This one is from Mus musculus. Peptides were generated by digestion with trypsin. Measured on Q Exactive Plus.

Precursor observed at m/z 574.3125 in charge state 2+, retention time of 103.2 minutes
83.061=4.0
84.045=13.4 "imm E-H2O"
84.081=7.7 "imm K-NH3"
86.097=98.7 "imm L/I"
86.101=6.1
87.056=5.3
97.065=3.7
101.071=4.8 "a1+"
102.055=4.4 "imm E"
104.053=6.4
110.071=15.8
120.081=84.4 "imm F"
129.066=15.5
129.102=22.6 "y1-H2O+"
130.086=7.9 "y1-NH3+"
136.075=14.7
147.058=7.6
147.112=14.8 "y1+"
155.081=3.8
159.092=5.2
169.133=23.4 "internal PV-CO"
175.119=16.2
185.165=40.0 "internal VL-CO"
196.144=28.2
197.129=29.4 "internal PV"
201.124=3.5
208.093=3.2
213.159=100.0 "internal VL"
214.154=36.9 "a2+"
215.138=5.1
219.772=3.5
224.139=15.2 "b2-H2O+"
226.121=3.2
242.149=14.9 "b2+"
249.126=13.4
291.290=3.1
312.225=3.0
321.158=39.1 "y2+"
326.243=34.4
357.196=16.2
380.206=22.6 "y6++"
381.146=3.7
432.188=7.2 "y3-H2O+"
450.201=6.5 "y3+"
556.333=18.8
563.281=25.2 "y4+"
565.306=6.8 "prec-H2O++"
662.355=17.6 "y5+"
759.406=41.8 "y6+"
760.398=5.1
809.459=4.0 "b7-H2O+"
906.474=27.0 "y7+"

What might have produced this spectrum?
QIFPVLEC[Propionamide]K
Match confidence: 0.90

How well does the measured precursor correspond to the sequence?
The deviation from the calculated m/z of 574.3126 is -0.2 ppm.